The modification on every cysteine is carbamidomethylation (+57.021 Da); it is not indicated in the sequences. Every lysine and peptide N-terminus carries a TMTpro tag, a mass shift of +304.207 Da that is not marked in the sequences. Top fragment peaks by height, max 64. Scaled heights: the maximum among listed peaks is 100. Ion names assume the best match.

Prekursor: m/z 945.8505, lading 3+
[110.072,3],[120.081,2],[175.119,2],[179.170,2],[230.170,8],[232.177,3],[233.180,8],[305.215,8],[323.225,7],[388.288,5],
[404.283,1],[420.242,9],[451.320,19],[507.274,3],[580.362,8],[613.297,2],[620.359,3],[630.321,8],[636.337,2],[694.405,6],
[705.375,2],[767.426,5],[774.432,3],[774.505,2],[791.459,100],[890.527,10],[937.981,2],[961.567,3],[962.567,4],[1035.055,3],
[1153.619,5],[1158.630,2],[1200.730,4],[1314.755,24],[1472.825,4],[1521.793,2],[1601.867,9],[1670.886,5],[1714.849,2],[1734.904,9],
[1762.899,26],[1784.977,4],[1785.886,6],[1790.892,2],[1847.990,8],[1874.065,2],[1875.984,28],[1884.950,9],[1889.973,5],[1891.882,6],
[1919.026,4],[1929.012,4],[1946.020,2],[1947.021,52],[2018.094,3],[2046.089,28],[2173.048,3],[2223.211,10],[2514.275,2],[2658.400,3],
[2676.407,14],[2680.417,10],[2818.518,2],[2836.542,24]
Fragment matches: 451.320 (y1), 580.362 (y2), 694.405 (y3), 791.459 (y4), 890.527 (y5), 961.567 (y6), 1521.793 (y11), 1035.055 (y13 2+), 420.242 (b1), 507.274 (b2), 620.359 (b3), 767.426 (b4), 1314.755 (b6), 1472.825 (b8), 1601.867 (b9), 1946.020 (b12), 774.432 (y4-NH3), 120.081 (imm(F)), 305.215 (tag ion)
Candidate: DSLFKDGTECLAVPNEK, 99%
Chemical formula: C106[13C]21H206N24[15N]6O39S; Monoisotopic mass: 2834.5306 Da; Matched intensity: 40%; Bond coverage: 13 of 16; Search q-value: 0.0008; Observed mass: 2834.530 Da; Residues the ladder does not order: K5-D6, G7-T8, C10-L11

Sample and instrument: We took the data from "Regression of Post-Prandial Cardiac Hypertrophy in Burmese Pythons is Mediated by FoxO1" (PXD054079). This one is from Python bivittatus. Digestion was done with trypsin. What were the spectra measured on? Q Exactive HF-X. Charge deconvolution was applied to those fragments whose charge was readable.